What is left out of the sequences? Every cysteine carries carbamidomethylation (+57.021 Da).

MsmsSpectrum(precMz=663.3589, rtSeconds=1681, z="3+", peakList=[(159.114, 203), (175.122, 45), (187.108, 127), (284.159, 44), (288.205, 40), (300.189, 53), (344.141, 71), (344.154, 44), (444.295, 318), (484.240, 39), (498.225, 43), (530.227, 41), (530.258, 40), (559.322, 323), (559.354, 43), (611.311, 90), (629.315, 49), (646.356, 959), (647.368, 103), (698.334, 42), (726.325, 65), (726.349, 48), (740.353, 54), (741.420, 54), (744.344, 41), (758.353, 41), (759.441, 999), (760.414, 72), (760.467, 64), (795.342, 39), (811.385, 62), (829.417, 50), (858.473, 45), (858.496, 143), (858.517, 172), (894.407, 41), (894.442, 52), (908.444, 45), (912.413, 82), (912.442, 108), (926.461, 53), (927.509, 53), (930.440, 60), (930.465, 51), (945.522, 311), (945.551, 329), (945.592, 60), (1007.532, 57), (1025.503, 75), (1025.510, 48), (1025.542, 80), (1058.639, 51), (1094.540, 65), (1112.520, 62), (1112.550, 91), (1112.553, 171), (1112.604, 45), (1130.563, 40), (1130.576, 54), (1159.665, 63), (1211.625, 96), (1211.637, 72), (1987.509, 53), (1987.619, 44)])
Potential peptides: {"SVLDDVEATLSVLSDGVLR": "99%"}
PTMs: none | Theoretical neutral mass: 1987.0474 Da | Mass error: +3.8 ppm | Matched intensity: 64% | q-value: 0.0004 | Protein: Dynein heavy chain, cytoplasmic (A0A0K0DW35) | Location: 1761-1779 | Taxon: Strongyloides stercoralis | Precursor neutral mass: 1987.055 Da | Residues the ladder does not order: S1-V2, D4-V6, G16-V17
Ions assigned: 159.114: a2 | 175.122: y1 | 187.108: b2 | 288.205: y2 | 300.189: b3 | 444.295: y4 | 559.322: y5 | 611.311: b6-18 | 629.315: b6 | 646.356: y6 | 740.353: b7-18 | 741.420: y7-18 | 758.353: b7 | 759.441: y7 | 811.385: b8-18 | 858.496: y8 | 912.442: b9-18 | 927.509: y9-18 | 930.440: b9 | 945.551: y9 | 1025.510: b10-18 | 1058.639: y10 | 1112.550: b11-18 | 1130.563: b11 | 1159.665: y11 | 1211.625: b12-18

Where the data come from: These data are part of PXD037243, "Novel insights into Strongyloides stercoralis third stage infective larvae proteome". Source organism: Strongyloides stercoralis. 10,000 iL3 lysed in RapiGest/TEAB with sonication; reduced (TCEP), alkylated (iodoacetamide), trypsin-digested, C18 cleanup. Micro-LC (Halo C18) and nano-LC (PepMap C18) with TripleTOF 5600+ DDA; searched with ProteinPilot/Mascot against S. stercoralis UniProt. The sample: material: infective third-stage larvae (iL3); time: 3 days agar plate culture; extract: RapiGest SF in TEAB lysate, tryptic digest. For digestion, trypsin was used. The measurements were made on TripleTOF 5600.